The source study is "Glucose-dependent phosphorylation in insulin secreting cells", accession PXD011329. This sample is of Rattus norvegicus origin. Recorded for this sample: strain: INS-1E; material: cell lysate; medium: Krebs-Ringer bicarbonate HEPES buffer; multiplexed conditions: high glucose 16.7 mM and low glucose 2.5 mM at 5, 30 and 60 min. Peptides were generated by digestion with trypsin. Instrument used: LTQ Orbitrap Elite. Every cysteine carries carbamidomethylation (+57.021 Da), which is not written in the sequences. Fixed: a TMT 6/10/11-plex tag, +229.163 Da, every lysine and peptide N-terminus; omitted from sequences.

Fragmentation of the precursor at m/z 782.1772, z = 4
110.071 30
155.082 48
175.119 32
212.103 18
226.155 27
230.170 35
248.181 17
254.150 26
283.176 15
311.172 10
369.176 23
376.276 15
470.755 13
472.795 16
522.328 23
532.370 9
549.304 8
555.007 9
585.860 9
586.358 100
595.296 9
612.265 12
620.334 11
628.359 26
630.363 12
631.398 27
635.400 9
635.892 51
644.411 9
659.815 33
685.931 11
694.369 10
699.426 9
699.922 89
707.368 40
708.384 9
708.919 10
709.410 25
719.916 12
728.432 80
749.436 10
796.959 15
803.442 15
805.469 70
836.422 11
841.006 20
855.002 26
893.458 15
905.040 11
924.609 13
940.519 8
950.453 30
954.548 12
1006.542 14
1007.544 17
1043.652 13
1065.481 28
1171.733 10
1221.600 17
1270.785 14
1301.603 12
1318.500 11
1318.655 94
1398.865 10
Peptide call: DKELVQVQGPGVVPGVDNESASSSIR
Assignment confidence: confident
Other contenders: none in contention
Chemical formula: C128[13C]8H227N35[15N]2O46
Explained intensity: 59%
Bonds covered: 15 of 25
From protein: Proton-activated chloride channel (Pacc1, Q66H28)
Location: 31-56
Protein's organism: Rattus norvegicus
Fragment assignments: 155.082 int GP | 175.119 y1 | 212.103 int GPG | 230.170 tag ion | 254.150 int PGV | 311.172 int GPGV | 369.176 int PGVD | 472.795 b4²⁺ | 522.328 b5²⁺ | 549.304 y5 | 586.358 b6²⁺ | 612.265 int PGVDNE | 620.334 y6 | 635.892 b7²⁺ | 659.815 y13²⁺ | 699.922 b8²⁺ | 707.368 y7 | 719.916 b9-NH3²⁺ | 728.432 b9²⁺ | 796.959 b11-NH3²⁺ | 805.469 b11²⁺ | 855.002 b12²⁺ | 950.453 y9 | 1043.652 b5 | 1065.481 y10 | 1270.785 b7 | 1301.603 y13-NH3